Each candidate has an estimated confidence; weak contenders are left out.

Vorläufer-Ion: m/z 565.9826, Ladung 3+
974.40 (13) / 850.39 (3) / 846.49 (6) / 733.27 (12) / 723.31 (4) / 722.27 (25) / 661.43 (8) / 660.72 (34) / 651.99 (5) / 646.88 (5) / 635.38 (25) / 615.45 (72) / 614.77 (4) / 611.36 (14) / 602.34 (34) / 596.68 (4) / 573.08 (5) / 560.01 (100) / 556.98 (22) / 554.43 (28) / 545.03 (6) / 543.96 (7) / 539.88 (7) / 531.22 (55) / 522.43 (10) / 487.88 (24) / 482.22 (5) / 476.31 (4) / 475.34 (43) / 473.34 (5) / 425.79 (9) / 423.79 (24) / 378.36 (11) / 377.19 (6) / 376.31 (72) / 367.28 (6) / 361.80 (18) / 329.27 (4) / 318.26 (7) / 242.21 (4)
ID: [TMT6plex]-VPFC[Carbamidomethyl]LQSC[Carbamidomethyl]VK[TMT6plex] (confidence 0.99)
PTMs: a TMT 6/10/11-plex tag on the N-terminus, carbamidomethylation on C4, carbamidomethylation on C8 and a TMT 6/10/11-plex tag on K10 | Monoisotopic mass: 1694.9254 Da | Precursor mass error: +0.4 ppm | Bond coverage: 7 of 9 | Species: Mus musculus | Observed mass: 1694.926 Da | Residues whose order the peaks leave open: P2-C4
Matched peaks: 318.26 [y3^2+]; 329.27 [b1]; 361.80 [y4^2+]; 376.31 [y1]; 377.19 [y1 M+1]; 423.79 [b5^2+]; 425.79 [y5^2+]; 473.34 [y6-H2O^2+]; 475.34 [y2]; 476.31 [y2 M+1]; 482.22 [y6^2+]; 487.88 [b6^2+]; 522.43 [b7-H2O^2+]; 531.22 [b7^2+]; 560.01 [precursor-H2O^3+]; 602.34 [b8-H2O^2+]; 611.36 [b8^2+]; 635.38 [y3]; 651.99 [b9-H2O^2+]; 660.72 [b9^2+]; 722.27 [y4]; 723.31 [y4 M+1]; 733.27 [b4]; 846.49 [b5]; 850.39 [y5]; 974.40 [b6]

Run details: In terms of species, the sample is from Mus musculus. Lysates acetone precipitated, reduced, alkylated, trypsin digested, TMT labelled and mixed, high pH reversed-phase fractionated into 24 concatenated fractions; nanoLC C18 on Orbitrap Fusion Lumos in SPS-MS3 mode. The enzyme used for digestion was trypsin. MS/MS fragmentation: CID. Fragment m/z values are accurate only to about 0.5.